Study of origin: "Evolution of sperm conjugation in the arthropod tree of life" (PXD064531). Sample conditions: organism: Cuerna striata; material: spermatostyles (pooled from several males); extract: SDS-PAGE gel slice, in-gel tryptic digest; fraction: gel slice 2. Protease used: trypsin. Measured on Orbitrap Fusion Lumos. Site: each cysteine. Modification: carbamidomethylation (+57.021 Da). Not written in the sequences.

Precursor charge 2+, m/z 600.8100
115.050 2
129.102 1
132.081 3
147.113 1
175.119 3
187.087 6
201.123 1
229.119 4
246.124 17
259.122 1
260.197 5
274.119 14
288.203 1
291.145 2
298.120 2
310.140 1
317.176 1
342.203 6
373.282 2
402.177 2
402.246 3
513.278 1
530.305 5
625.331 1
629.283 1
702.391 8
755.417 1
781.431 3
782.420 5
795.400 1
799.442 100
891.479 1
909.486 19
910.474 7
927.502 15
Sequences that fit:
1. SWQPTAQNIR	99%
Elemental formula: C52H81N17O16
Share of listed intensity explained: 83%
Bond coverage: 7 of 9
Observed mass: 1199.605 Da
Fragment ions:
y(1)	175.119
y(2)	288.203
y(3)	402.246
y(4)	530.305
y(6)	702.391
y(7)	799.442
y(8)	927.502
b(2)	274.119
b(3)	402.177
y(4)-NH3	513.278
y(7)-H2O	781.431
y(7)-NH3	782.420
y(8)-H2O	909.486
y(8)-NH3	910.474
a(2)	246.124
int. PTAQNI	625.331